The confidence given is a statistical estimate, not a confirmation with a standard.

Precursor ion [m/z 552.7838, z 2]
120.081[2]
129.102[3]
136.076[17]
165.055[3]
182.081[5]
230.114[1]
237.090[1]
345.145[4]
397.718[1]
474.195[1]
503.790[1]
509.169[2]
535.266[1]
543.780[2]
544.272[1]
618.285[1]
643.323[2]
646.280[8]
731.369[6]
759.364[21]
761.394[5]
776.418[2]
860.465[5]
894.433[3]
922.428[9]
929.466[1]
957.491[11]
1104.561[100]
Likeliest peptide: GTFRGTRYF
Assignment confidence: 90%
Alternatives: none
Modified residues: none; Formula: C51H73N15O13; Precursor mass error: +1.6 ppm; Share of listed intensity explained: 58%; Backbone bonds with an ion: 2 of 8; Precursor neutral mass: 1103.553 Da; Order taken from the database: G1-R4, G5-R7, Y8-F9
What each peak is: {"imm(F)": 120.081, "imm(Y)": 136.076, "p-H2O++": 543.780, "p-NH3++": 544.272, "y5+": 643.323, "b7+": 776.418, "y7-NH3+": 929.466, "p+": 1104.561}

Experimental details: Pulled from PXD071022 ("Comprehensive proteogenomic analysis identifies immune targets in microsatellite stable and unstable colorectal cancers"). The analysed material came from Homo sapiens. Experimental condition: material: primary tumor tissue (colon); clinical group: colorectal adenocarcinoma; extract: HLA class I peptides (W6/32 immunoprecipitation). Digestion enzyme: none used. Run on Orbitrap Ascend.